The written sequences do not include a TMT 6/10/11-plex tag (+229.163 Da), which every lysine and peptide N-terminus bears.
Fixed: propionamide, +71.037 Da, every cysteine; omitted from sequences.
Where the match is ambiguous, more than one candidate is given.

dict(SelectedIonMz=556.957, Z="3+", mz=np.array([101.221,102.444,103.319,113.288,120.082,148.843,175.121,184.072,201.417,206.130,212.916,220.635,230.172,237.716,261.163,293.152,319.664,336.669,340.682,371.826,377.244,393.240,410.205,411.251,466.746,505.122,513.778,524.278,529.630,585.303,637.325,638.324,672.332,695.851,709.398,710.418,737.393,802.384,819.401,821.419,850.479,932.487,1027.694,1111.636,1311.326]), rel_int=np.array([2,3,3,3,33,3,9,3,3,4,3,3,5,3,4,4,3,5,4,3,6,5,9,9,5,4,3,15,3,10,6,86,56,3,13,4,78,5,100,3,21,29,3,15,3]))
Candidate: YMNVLFSCHVR (confidence 0.99)
Modified residues: only the fixed ones
Elemental formula: C72[13C]4H118N19[15N]O18S2
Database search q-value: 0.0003
Source protein: Unconventional myosin-Id (Myo1d, Q5SYD0)
Observed mass: 1667.849 Da
Identified fragments: 175.12 y1, 411.25 y3, 206.13 y3^2+, 585.30 y4, 293.15 y4^2+, 672.33 y5, 336.67 y5^2+, 819.40 y6, 410.21 y6^2+, 932.49 y7, 466.75 y7^2+, 393.24 b1, 524.28 b2, 638.32 b3, 737.39 b4, 850.48 b5, 709.40 a4, 261.16 internal-LF, 120.08 F immonium, 230.17 tag ion

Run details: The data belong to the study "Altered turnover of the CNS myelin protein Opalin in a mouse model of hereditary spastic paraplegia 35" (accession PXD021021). The analysed material came from Mus musculus. Recorded for this sample: material: brain myelin; mixed conditions: wild type and FA2H knockout at 6, 13 and 17 months. Proteolysis was carried out with trypsin. The data come from LTQ Orbitrap Velos. Processing: isotope clusters collapsed and converted to charge 1; other peaks left as measured.